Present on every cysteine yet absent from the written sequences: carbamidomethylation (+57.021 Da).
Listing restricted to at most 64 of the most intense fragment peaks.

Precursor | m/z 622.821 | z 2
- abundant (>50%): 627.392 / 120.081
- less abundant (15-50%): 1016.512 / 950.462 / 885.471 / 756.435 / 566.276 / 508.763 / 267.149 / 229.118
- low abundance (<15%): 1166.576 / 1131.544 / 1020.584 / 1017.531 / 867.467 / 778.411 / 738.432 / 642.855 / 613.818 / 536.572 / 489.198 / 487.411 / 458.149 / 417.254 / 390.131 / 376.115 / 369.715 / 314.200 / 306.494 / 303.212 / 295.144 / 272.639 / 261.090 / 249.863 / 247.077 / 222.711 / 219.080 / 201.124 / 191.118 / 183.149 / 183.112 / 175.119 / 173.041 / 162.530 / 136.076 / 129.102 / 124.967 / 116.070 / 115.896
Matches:
* LDMEEPINKR (prob. 0.99)
Elemental formula: C52H89N15O18S
Explained intensity: 61%
Source protein: Cell division cycle protein 16 homolog (CDC16, Q13042)
Taxon: Homo sapiens
Observed mass: 1243.627 Da
Ions assigned: y_1 175.119, a_2 201.124, b_2 229.118, int. ME 261.090, y_2 303.212, y_5^2+ 314.200, y_6-18^2+ 369.715, int. DME 376.115, int. MEE 390.131, y_3 417.254, b_4 489.198, y_8^2+ 508.763, y_9^2+ 566.276, prec-18^2+ 613.818, y_5 627.392, y_6-18 738.432, y_6 756.435, y_7-18 867.467, y_7 885.471, y_8 1016.512, y_9 1131.544

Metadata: This one is from Homo sapiens. Fragmentation mode: HCD.